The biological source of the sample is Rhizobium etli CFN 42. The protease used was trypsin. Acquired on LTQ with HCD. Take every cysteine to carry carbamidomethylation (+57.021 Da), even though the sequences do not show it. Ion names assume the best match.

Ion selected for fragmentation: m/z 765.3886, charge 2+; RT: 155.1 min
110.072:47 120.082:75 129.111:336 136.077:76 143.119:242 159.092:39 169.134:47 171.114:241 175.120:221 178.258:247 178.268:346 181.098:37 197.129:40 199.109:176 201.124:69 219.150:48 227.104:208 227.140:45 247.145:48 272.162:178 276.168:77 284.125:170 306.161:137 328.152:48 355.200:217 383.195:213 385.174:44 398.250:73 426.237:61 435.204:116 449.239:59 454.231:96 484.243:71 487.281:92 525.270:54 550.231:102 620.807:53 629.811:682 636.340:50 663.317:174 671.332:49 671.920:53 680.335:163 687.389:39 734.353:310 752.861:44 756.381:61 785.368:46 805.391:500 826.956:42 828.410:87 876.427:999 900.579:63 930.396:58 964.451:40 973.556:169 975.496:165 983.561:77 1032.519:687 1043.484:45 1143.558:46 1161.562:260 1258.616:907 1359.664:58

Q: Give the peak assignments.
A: a2 at 143.119; b2 at 171.114; y1 at 175.120; internal TP-H2O at 181.098; internal TP at 199.109; internal PE at 227.104; b3 at 272.162; internal PEG at 284.125; y2 at 306.161; internal TPE at 328.152; internal PEGV at 383.195; internal TPEG at 385.174; y3 at 435.204; internal PEGVA at 454.231; internal PEGVAA at 525.270; y4 at 550.231; y12-H2O^2 at 620.807; y12^2 at 629.811; b7-H2O at 636.340; y5 at 663.317; y13-H2O^2 at 671.332; y13^2 at 680.335; y6 at 734.353; p-H2O^2 at 756.381; y7 at 805.391; y8 at 876.427; y9 at 975.496; y10 at 1032.519; y11-H2O at 1143.558; y11 at 1161.562; y12 at 1258.616; y13 at 1359.664

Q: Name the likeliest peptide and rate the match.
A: GITPEGVAAAIDEMR
Estimated probability: 0.99
Alternatives: none close